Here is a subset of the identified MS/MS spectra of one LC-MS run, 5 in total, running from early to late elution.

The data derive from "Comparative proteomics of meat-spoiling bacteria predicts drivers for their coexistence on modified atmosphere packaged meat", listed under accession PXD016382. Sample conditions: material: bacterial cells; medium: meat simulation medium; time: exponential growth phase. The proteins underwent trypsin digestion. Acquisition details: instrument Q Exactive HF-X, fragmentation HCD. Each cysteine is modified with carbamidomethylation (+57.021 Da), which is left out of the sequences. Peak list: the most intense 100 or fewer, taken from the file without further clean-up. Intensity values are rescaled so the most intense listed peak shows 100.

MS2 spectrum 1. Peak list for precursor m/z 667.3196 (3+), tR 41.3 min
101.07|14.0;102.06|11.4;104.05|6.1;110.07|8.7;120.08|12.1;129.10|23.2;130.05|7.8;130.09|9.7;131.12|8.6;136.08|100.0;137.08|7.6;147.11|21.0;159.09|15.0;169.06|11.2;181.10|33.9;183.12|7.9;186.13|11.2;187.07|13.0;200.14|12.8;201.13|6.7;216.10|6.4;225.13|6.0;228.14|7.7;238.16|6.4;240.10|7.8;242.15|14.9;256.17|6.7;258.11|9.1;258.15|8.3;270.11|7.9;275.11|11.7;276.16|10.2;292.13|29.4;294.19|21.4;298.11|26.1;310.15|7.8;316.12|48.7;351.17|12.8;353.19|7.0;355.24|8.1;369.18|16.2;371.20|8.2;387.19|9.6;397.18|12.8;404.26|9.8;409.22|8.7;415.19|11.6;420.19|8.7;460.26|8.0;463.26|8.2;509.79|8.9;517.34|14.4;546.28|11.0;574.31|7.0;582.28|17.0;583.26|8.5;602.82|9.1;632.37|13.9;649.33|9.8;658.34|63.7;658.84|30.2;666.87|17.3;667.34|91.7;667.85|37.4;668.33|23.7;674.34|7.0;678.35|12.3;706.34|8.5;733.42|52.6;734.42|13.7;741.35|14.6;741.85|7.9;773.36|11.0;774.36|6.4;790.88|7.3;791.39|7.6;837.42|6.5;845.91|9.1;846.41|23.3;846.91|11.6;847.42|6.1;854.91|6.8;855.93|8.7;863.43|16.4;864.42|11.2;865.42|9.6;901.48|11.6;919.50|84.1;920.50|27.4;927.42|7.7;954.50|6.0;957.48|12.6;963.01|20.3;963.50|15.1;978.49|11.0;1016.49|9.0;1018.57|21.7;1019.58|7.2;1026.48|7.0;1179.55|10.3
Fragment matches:
| m/z | ion |
|---|---|
| 101.07 | immonium Q |
| 110.07 | immonium H |
| 120.08 | immonium F |
| 129.10 | y1-H2O |
| 130.09 | y1-NH3 |
| 136.08 | immonium Y |
| 137.08 | immonium Y M+1 |
| 147.11 | y1 |
| 275.11 | b2-NH3 |
| 292.13 | b2 |
| 294.19 | y2 |
| 409.22 | y3 |
| 420.19 | b3 |
| 546.28 | y4 |
| 674.34 | y5 |
| 741.35 | y12^2 |
| 741.85 | y12^2 M+1 |
| 790.88 | y13^2 |
| 791.39 | y13^2 M+1 |
| 845.91 | y14-H2O^2 |
| 854.91 | y14^2 |
| 927.42 | b15^2 |
| 1016.49 | y8 |
| 1179.55 | y9 |
Leading candidate: YQQVSSQYDNLQHDFK (confidence 99%)
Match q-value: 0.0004

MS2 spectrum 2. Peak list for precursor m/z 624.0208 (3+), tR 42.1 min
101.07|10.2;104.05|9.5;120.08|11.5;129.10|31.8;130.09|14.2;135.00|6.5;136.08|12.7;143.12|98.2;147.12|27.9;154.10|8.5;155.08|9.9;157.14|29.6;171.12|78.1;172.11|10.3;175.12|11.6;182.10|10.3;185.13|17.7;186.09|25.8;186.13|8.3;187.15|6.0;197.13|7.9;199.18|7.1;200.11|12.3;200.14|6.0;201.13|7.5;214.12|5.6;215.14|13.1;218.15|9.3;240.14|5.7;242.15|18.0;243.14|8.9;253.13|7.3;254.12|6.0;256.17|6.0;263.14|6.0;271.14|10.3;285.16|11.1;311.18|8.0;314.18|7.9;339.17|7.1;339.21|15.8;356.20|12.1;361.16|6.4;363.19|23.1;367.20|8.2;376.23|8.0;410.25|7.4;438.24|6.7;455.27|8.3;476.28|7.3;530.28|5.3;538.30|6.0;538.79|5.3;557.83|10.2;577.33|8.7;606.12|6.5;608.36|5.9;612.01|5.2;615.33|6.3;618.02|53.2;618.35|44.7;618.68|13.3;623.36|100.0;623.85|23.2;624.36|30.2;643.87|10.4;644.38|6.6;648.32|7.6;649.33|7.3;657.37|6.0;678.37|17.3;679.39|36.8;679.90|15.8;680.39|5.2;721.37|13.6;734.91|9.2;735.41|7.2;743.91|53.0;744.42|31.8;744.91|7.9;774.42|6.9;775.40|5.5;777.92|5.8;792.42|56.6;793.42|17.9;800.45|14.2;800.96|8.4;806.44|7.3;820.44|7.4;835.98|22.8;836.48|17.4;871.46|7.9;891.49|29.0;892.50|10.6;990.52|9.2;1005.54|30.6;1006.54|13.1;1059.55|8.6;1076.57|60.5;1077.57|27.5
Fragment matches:
| m/z | ion |
|---|---|
| 101.07 | a1 |
| 120.08 | immonium F |
| 129.10 | y1-H2O |
| 130.09 | y1-NH3 |
| 147.12 | y1 |
| 172.11 | a2 |
| 182.10 | b2-H2O |
| 200.11 | b2 |
| 200.14 | y2-H2O |
| 201.13 | y2-NH3 |
| 218.15 | y2 |
| 253.13 | b3-H2O |
| 254.12 | b3-NH3 |
| 256.17 | internal-AAI |
| 271.14 | b3 |
| 314.18 | internal-AIE |
| 367.20 | b4-NH3 |
| 376.23 | y4 |
| 557.83 | y10^2 |
| 618.02 | p-H2O^3 |
| 618.35 | p-H2O^3 M+1 |
| 618.68 | p-H2O^3 M+2 |
| 643.87 | y12^2 |
| 644.38 | y12^2 M+1 |
| 679.39 | y13^2 |
| 679.90 | y13^2 M+1 |
| 734.91 | y14-H2O^2 |
| 735.41 | y14-H2O^2 M+1 |
| 743.91 | y14^2 |
| 744.42 | y14^2 M+1 |
| 744.91 | y14^2 M+2 |
| 800.45 | y15^2 |
| 800.96 | y15^2 M+1 |
| 835.98 | y16^2 |
| 836.48 | y16^2 M+1 |
Leading candidate: QAAIEAATPRPQFIGTAK (confidence 99%)
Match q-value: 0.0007
Looks chimeric with: AVANVNTTISEK [z=2] - b2 171.12, b3 242.15, b4 356.20, y3 363.19, b5 455.27, y4 476.28, y5 577.33, y6 678.37, y7 792.42, y8 891.49, y9 1005.54, y10 1076.57

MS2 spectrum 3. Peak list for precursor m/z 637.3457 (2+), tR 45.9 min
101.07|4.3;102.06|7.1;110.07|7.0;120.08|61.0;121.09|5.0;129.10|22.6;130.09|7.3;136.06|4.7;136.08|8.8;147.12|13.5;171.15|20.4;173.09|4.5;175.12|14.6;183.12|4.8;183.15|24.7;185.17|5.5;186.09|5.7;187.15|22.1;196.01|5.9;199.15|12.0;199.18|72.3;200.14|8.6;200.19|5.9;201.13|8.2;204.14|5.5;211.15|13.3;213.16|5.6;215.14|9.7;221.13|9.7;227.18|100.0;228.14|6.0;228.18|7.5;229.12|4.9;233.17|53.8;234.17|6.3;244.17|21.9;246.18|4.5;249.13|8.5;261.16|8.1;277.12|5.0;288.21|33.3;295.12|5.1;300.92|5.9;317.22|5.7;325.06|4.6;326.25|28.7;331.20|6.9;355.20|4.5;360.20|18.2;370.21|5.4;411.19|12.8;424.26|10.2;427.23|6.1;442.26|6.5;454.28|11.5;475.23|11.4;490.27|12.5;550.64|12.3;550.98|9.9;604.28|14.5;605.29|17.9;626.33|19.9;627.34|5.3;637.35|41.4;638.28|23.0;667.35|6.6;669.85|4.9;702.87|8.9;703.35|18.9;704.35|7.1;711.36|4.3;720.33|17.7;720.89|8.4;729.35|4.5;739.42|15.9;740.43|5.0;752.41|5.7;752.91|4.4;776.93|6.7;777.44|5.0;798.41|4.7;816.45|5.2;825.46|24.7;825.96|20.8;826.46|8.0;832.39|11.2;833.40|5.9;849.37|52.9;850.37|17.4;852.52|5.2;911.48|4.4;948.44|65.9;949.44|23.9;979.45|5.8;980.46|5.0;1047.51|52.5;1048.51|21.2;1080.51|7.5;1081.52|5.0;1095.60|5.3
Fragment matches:
| m/z | ion |
|---|---|
| 102.06 | immonium E |
| 175.12 | y1 |
| 199.18 | a2 |
| 200.19 | a2 M+1 |
| 227.18 | b2 |
| 228.18 | b2 M+1 |
| 288.21 | y2 |
| 326.25 | b3 |
| 490.27 | y4 |
| 605.29 | y5 |
| 720.33 | y6 |
| 849.37 | y7 |
| 850.37 | y7 M+1 |
| 948.44 | y8 |
| 949.44 | y8 M+1 |
| 1047.51 | y9 |
| 1048.51 | y9 M+1 |
Leading candidate: LLVVEDDSDLR (confidence 99%)
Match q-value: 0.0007
Looks chimeric with: FIPLTDKNELLGDHAVK [z=3] - y1 147.12, y2 246.18, b2 261.16, y3 317.22, y4 454.28, y6 626.33, y7 739.42

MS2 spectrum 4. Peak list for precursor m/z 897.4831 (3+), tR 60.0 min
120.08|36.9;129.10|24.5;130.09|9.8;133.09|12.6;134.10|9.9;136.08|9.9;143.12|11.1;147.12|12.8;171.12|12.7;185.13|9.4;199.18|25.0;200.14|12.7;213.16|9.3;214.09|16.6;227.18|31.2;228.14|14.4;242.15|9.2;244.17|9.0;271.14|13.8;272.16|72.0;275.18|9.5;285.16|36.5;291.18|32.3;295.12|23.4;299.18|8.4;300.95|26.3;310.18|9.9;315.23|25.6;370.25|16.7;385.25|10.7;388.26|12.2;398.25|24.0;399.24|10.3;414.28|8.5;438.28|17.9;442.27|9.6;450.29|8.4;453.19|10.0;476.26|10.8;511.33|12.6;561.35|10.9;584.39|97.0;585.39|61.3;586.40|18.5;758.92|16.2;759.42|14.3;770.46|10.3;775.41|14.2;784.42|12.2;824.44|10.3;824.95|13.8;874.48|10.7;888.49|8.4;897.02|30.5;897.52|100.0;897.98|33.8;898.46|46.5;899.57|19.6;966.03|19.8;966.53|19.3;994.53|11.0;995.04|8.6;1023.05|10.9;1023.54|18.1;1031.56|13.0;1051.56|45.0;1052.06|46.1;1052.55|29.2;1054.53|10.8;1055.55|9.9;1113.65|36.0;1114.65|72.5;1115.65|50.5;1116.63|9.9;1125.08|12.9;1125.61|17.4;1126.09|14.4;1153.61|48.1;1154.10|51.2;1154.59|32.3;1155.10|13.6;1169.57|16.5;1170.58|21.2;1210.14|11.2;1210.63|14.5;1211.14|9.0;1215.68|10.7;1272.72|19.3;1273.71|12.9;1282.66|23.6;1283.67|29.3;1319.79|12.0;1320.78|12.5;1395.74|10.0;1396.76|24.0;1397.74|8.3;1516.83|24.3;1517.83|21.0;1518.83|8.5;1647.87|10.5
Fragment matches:
| m/z | ion |
|---|---|
| 120.08 | immonium F |
| 129.10 | y1-H2O |
| 130.09 | y1-NH3 |
| 136.08 | immonium Y |
| 147.12 | y1 |
| 244.17 | a3 |
| 272.16 | b3 |
| 310.18 | y2 |
| 385.25 | b4 |
| 414.28 | a5 |
| 438.28 | y3 |
| 442.27 | b5 |
| 758.92 | y12^2 |
| 759.42 | y12^2 M+1 |
| 824.44 | y13^2 |
| 966.03 | y16^2 |
| 966.53 | y16^2 M+1 |
| 994.53 | y17^2 |
| 995.04 | y17^2 M+1 |
| 1023.05 | y18^2 |
| 1031.56 | y8 |
| 1051.56 | y19^2 |
| 1052.06 | y19^2 M+1 |
| 1125.08 | y20^2 |
| 1153.61 | y21^2 |
| 1154.10 | y21^2 M+1 |
| 1210.14 | y22^2 |
| 1210.63 | y22^2 M+1 |
| 1211.14 | y22^2 M+2 |
| 1516.83 | y12 |
| 1517.83 | y12 M+1 |
| 1518.83 | y12 M+2 |
| 1647.87 | y13 |
Leading candidate: TGILGFGGGPSVMPLFQHEIVDKYK (confidence 99%)
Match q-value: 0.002

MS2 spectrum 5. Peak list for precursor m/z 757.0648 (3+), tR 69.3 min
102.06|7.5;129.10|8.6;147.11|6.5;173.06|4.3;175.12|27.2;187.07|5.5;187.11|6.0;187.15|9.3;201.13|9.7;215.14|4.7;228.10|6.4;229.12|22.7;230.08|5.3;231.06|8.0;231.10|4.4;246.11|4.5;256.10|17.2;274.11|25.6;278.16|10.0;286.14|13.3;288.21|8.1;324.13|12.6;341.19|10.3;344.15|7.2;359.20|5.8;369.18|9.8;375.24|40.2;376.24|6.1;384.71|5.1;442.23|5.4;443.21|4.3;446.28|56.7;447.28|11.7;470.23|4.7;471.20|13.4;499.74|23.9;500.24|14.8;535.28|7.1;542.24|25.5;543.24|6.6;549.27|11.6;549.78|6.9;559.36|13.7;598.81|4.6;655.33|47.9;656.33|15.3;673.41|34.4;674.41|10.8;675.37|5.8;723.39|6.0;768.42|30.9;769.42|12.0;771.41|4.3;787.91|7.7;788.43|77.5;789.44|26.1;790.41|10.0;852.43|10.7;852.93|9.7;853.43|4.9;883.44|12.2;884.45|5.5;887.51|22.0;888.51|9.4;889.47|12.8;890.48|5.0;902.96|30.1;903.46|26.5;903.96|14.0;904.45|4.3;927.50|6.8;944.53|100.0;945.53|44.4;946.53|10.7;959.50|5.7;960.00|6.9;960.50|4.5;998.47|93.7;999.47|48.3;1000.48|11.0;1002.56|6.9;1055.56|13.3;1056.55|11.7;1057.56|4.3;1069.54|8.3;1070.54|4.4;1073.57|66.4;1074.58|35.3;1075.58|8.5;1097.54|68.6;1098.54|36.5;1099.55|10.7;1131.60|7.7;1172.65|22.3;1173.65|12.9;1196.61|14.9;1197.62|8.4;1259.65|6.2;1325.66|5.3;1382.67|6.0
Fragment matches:
| m/z | ion |
|---|---|
| 102.06 | immonium E |
| 175.12 | y1 |
| 187.07 | b2 |
| 201.13 | internal-SI |
| 229.12 | internal-ID |
| 230.08 | internal-DN |
| 231.06 | internal-DD |
| 286.14 | internal-VEG |
| 288.21 | y2 |
| 324.13 | b3 |
| 344.15 | internal-IDD |
| 375.24 | y3 |
| 376.24 | y3 M+1 |
| 384.71 | b7^2 |
| 442.23 | b8^2 |
| 446.28 | y4 |
| 447.28 | y4 M+1 |
| 471.20 | b4 |
| 499.74 | b9^2 |
| 500.24 | b9^2 M+1 |
| 542.24 | b5 |
| 543.24 | b5 M+1 |
| 549.27 | b10^2 |
| 549.78 | b10^2 M+1 |
| 559.36 | y5 |
| 598.81 | b11^2 |
| 655.33 | b6 |
| 656.33 | b6 M+1 |
| 673.41 | y6 |
| 674.41 | y6 M+1 |
| 768.42 | b7 |
| 769.42 | b7 M+1 |
| 771.41 | y7-NH3 |
| 788.43 | y7 |
| 789.44 | y7 M+1 |
| 883.44 | b8 |
| 884.45 | b8 M+1 |
| 887.51 | y8 |
| 888.51 | y8 M+1 |
| 927.50 | y9-NH3 |
| 944.53 | y9 |
| 945.53 | y9 M+1 |
| 946.53 | y9 M+2 |
| 998.47 | b9 |
| 999.47 | b9 M+1 |
| 1000.48 | b9 M+2 |
| 1055.56 | y10-H2O |
| 1069.54 | a10 |
| 1070.54 | a10 M+1 |
| 1073.57 | y10 |
| 1074.58 | y10 M+1 |
| 1075.58 | y10 M+2 |
| 1097.54 | b10 |
| 1098.54 | b10 M+1 |
| 1099.55 | b10 M+2 |
| 1172.65 | y11 |
| 1173.65 | y11 M+1 |
| 1196.61 | b11 |
| 1197.62 | b11 M+1 |
| 1325.66 | b12 |
| 1382.67 | b13 |
Leading candidate: DAHFALIDDVVEGVDNIASIR (confidence 99%)
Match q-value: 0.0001